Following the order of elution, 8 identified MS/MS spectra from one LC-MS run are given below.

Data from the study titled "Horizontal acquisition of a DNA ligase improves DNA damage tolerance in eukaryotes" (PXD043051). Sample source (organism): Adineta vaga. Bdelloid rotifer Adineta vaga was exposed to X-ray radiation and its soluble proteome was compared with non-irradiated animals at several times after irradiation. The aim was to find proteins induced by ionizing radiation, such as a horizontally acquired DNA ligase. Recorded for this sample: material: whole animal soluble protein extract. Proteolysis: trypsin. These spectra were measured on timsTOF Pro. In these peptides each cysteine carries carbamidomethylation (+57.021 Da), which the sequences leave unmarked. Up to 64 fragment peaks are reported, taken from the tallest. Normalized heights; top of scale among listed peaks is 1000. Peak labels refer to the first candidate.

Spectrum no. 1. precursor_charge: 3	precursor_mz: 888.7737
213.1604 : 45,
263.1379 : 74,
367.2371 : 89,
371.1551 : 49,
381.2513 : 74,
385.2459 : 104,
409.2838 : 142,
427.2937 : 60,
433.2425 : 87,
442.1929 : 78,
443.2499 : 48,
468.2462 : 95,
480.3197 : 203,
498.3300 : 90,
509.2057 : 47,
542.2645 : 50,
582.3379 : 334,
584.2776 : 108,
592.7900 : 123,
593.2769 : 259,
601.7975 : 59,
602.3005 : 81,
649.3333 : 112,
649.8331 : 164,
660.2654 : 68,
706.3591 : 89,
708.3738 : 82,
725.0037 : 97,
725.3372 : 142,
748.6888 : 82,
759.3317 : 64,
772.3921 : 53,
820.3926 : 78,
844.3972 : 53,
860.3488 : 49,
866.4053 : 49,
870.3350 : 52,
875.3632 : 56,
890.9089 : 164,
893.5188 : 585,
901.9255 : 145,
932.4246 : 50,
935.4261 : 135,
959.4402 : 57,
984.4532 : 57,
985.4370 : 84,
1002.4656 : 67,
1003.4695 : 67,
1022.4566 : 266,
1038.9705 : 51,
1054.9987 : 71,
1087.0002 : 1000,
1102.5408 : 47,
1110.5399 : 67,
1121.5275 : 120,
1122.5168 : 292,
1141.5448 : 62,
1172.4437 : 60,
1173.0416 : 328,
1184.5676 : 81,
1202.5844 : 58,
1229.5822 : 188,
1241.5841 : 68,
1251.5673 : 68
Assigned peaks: 433.2425 -> y4 | 593.2769 -> y5 | 706.3591 -> y6 | 820.3926 -> y7 | 935.4261 -> y8 | 1022.4566 -> y9 | 1121.5275 -> y10 | 213.1604 -> b2 | 1202.5844 -> b12 | 1102.5408 -> y21-17^2 | 1184.5676 -> b12-18
Call: LVACGSQNGTLTLVEVSDNLCTQGK
Est. probability: 90%
Competing matches: none found
Neutral mass: 2663.299 Da

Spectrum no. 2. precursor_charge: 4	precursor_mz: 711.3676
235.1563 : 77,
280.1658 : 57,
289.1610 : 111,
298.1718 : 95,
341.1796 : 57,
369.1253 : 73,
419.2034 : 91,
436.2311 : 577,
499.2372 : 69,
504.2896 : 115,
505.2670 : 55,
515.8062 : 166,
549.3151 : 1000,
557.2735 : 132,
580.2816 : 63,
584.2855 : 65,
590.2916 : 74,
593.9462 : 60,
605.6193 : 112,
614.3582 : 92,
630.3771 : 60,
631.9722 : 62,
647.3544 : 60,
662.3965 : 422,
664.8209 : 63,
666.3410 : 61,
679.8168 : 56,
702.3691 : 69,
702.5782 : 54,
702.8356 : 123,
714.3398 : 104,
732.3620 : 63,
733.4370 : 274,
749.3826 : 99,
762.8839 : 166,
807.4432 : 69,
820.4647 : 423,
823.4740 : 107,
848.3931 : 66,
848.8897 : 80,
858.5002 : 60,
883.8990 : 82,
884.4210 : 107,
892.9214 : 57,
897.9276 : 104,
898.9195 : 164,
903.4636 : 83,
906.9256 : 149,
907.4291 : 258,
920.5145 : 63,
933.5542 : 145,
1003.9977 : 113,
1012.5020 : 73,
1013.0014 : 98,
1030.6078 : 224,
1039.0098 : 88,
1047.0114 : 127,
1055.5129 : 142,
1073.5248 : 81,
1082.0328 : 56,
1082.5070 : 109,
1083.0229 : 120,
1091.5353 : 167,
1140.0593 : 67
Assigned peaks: 289.1610 -> y3 | 436.2311 -> y4 | 549.3151 -> y5 | 662.3965 -> y6 | 733.4370 -> y7 | 820.4647 -> y8 | 933.5542 -> y9 | 1030.6078 -> y10 | 515.8062 -> y10^2 | 499.2372 -> b4 | 749.3826 -> b6 | 906.9256 -> b15^2 | 1055.5129 -> b18^2 | 419.2034 -> y4-17 | 369.1253 -> b3-17 | 714.3398 -> b11-17^2 | 848.3931 -> b14-18^2 | 848.8897 -> b14-17^2 | 897.9276 -> b15-18^2 | 1047.0114 -> b18-17^2 | 1082.0328 -> b19-18^2 | 1082.5070 -> b19-17^2 | 907.4291 -> b15^2 13C
Call: QCPIIHDKWEHPDGVPISAIIFGGR
Est. probability: 90%
Competing matches: none found
Neutral mass: 2841.441 Da

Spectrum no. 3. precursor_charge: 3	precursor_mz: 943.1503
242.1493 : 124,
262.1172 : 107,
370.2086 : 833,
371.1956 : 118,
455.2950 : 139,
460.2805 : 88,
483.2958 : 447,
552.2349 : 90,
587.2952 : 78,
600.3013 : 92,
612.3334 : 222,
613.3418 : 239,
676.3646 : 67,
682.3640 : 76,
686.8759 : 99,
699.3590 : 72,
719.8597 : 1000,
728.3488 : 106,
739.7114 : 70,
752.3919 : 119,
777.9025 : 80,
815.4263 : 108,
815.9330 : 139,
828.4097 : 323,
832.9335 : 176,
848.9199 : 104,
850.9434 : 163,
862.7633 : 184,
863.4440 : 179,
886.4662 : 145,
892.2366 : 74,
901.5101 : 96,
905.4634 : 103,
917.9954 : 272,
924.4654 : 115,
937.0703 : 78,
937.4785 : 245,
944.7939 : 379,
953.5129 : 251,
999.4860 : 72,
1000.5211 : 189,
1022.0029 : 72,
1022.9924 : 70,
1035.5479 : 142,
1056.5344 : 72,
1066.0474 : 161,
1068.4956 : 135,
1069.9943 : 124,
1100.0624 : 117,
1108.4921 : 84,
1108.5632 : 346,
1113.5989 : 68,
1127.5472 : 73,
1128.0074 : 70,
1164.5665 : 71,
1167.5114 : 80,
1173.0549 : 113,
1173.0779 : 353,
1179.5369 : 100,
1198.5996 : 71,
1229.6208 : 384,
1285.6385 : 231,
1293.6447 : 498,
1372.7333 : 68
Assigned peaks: 460.2805 -> y4 | 886.4662 -> y16^2 | 1000.5211 -> y18^2 | 1108.5632 -> y20^2 | 1173.0779 -> y21^2 | 1229.6208 -> y22^2 | 1293.6447 -> y23^2 | 862.7633 -> y23^3 | 242.1493 -> b2 | 370.2086 -> b3 | 483.2958 -> b4 | 612.3334 -> b5 | 699.3590 -> b6 | 828.4097 -> b7 | 1056.5344 -> b9 | 777.9025 -> y14-18^2 | 1100.0624 -> y20-17^2 | 1164.5665 -> y21-17^2 | 924.4654 -> b8-17 | 455.2950 -> a4 | 937.4785 -> precursor-17^3 | 371.1956 -> internal-QIE
Call: IQQIESELDQAQEQLTEANAKLEAK
Est. probability: 90%
Competing matches: none found
Neutral mass: 2826.429 Da

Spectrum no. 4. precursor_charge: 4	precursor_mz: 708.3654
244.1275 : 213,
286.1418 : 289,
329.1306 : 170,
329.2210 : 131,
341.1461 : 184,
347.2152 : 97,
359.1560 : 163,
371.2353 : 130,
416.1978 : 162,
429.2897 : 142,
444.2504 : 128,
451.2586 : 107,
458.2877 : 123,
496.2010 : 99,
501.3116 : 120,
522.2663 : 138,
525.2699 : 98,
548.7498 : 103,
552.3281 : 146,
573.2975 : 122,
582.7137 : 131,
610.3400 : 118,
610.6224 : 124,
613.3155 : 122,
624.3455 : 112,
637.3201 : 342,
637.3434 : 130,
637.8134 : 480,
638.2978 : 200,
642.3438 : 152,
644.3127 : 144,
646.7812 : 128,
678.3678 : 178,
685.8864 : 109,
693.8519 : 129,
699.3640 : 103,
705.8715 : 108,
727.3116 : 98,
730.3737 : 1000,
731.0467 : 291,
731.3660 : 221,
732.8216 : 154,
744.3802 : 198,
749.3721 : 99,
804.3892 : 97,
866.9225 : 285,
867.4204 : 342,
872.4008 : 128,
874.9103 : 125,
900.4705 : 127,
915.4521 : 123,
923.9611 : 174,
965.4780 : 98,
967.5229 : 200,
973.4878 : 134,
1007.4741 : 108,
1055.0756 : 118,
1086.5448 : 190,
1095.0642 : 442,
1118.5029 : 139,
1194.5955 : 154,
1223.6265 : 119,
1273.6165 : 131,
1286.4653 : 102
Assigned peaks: 804.3892 -> y6 | 1273.6165 -> y10 | 637.3201 -> y10^2 | 693.8519 -> y11^2 | 744.3802 -> y12^2 | 866.9225 -> y14^2 | 1095.0642 -> y18^2 | 730.3737 -> y18^3 | 1223.6265 -> y21^2 | 286.1418 -> b3 | 642.3438 -> b7 | 915.4521 -> y7-17 | 522.2663 -> y8-18^2 | 1086.5448 -> y18-17^2 | 624.3455 -> b7-18 | 967.5229 -> b10-18 | 1194.5955 -> b22-18^2 | 244.1275 -> internal-VSG | 359.1560 -> internal-DVSG | 867.4204 -> y14^2 13C
Call: GIDVSGLPFVINMTLPDEKESYIHR
Est. probability: 90%
Competing matches: none found
Neutral mass: 2829.432 Da

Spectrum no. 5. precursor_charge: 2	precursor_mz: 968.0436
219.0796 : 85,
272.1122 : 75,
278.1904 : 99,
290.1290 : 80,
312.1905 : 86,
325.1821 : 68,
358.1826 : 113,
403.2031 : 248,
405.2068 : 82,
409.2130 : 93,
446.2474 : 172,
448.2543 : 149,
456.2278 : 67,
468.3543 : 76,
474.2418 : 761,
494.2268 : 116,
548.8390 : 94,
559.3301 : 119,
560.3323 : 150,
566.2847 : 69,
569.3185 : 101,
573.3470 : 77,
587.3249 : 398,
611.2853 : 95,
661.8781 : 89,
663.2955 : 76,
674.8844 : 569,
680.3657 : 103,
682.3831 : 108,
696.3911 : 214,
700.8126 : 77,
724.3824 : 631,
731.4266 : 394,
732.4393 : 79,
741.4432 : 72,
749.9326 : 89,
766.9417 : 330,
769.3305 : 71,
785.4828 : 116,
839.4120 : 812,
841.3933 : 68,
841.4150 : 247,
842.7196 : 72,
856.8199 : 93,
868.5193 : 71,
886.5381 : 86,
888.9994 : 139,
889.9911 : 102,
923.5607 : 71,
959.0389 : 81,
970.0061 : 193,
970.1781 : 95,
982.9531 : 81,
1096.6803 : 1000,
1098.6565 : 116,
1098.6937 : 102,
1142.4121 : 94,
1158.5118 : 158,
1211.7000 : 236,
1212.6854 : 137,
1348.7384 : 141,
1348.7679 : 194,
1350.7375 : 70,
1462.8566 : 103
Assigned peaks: 785.4828 -> y7 | 886.5381 -> y8 | 1096.6803 -> y10 | 548.8390 -> y10^2 | 1211.7000 -> y11 | 1348.7679 -> y12 | 674.8844 -> y12^2 | 731.4266 -> y13^2 | 888.9994 -> y16^2 | 403.2031 -> b4 | 474.2418 -> b5 | 587.3249 -> b6 | 724.3824 -> b7 | 839.4120 -> b8 | 766.9417 -> b15^2 | 868.5193 -> y8-18 | 456.2278 -> b5-18 | 569.3185 -> b6-18 | 446.2474 -> a5 | 559.3301 -> a6 | 696.3911 -> a7 | 959.0389 -> precursor-18^2 | 219.0796 -> internal-SM | 312.1905 -> internal-PIT
Call: ASMLAIHDPITLVVALDR
Est. probability: 99%
Competing matches: none found
Neutral mass: 1934.073 Da

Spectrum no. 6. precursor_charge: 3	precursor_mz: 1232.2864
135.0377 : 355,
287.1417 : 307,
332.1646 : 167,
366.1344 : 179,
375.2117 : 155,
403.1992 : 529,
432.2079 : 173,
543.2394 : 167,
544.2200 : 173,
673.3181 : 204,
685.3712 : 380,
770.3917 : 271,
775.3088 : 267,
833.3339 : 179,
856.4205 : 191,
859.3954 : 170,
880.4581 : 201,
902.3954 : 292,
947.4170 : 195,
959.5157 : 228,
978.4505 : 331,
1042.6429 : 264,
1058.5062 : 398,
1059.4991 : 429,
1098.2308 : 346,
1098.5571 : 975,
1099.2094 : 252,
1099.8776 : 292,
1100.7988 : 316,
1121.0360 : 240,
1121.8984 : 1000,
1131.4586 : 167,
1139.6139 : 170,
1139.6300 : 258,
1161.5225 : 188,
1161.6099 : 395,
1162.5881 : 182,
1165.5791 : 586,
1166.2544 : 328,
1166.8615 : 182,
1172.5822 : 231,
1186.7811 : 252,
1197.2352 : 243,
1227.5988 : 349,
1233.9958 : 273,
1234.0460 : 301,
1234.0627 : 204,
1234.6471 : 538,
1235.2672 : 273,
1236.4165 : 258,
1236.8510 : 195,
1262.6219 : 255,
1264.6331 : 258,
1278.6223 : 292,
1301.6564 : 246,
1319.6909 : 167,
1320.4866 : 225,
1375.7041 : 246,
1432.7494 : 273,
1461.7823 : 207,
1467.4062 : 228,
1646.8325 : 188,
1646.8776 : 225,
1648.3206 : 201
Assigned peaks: 1139.6139 -> y9 | 880.4581 -> y15^2 | 1161.6099 -> y20^2 | 1262.6219 -> y22^2 | 1375.7041 -> y24^2 | 1646.8325 -> y29^2 | 1121.8984 -> y30^3 | 1165.5791 -> y31^3 | 332.1646 -> b3 | 403.1992 -> b4 | 775.3088 -> b7 | 1058.5062 -> b10 | 1278.6223 -> b24^2
Call: SIMAPDCGLILSDGSYVRPHTAVDQSLQFFITR
Est. probability: 90%
Competing matches: none found
Neutral mass: 3693.837 Da

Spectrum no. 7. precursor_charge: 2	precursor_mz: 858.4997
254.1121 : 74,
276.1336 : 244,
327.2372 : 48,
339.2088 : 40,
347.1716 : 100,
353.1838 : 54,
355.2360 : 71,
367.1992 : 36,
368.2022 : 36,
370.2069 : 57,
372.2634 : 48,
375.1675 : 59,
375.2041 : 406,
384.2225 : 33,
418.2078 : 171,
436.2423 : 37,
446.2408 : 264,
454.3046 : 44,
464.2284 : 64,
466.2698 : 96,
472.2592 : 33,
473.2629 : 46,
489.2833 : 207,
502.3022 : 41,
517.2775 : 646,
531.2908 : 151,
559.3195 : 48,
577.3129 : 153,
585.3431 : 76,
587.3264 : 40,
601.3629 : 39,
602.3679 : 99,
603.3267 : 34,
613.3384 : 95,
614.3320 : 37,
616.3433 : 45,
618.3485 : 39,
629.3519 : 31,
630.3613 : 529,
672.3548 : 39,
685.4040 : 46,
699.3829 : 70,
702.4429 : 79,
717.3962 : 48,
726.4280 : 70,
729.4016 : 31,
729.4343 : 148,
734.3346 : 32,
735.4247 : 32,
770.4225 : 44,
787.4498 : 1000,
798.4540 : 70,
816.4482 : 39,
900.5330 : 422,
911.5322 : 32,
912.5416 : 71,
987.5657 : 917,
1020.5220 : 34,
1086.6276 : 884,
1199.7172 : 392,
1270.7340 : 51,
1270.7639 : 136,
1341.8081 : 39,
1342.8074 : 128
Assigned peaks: 464.2284 -> y4 | 577.3129 -> y5 | 1086.6276 -> y10 | 1199.7172 -> y11 | 1270.7639 -> y12 | 1341.8081 -> y13 | 735.4247 -> y14^2 | 375.2041 -> b3 | 446.2408 -> b4 | 517.2775 -> b5 | 630.3613 -> b6 | 613.3384 -> b6-17 | 726.4280 -> b7-17 | 489.2833 -> a5 | 602.3679 -> a6 | 276.1336 -> internal-FQ | 347.1716 -> internal-FQA | 384.2225 -> internal-QAAI | 418.2078 -> internal-FQAA
Call: VFQAAIISLPVLTMGR
Est. probability: 90%
Competing matches: none found
Neutral mass: 1714.985 Da

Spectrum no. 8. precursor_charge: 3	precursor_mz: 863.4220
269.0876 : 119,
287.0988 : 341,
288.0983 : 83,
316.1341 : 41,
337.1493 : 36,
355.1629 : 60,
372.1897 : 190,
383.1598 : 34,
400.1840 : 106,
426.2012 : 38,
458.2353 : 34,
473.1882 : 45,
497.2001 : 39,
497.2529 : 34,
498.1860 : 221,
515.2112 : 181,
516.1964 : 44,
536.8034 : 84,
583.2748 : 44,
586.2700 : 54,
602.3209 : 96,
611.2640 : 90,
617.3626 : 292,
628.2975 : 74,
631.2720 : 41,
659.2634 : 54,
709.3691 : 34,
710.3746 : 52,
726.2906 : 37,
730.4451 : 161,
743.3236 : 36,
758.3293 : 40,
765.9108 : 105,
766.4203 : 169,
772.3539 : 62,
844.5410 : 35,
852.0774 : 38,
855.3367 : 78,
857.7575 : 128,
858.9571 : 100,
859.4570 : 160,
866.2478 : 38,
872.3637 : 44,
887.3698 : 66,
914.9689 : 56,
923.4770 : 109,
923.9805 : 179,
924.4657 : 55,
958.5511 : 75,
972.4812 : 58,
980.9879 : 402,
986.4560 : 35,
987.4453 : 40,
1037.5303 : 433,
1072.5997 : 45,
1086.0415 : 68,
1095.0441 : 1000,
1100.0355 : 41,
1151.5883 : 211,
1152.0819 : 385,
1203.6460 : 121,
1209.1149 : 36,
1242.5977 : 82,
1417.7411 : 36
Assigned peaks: 617.3626 -> y6 | 730.4451 -> y7 | 958.5511 -> y9 | 1072.5997 -> y10 | 536.8034 -> y10^2 | 1203.6460 -> y11 | 602.3209 -> y11^2 | 1417.7411 -> y13 | 709.3691 -> y13^2 | 765.9108 -> y14^2 | 858.9571 -> y15^2 | 923.4770 -> y16^2 | 980.9879 -> y17^2 | 1037.5303 -> y18^2 | 1095.0441 -> y19^2 | 1151.5883 -> y20^2 | 287.0988 -> b3 | 400.1840 -> b4 | 515.2112 -> b5 | 628.2975 -> b6 | 743.3236 -> b7 | 872.3637 -> b8 | 914.9689 -> y16-17^2 | 972.4812 -> y17-17^2 | 1086.0415 -> y19-18^2 | 269.0876 -> b3-18 | 383.1598 -> b4-17 | 497.2001 -> b5-18 | 498.1860 -> b5-17 | 611.2640 -> b6-17 | 726.2906 -> b7-17 | 855.3367 -> b8-17 | 372.1897 -> a4 | 857.7575 -> precursor-17^3 | 473.1882 -> internal-DLDE | 859.4570 -> y15^2 13C | 923.9805 -> y16^2 13C | 1152.0819 -> y20^2 13C
Call: DGNIDLDEWLDVMNDIIGGLKDK
Est. probability: 99%
Competing matches: none found
Neutral mass: 2587.244 Da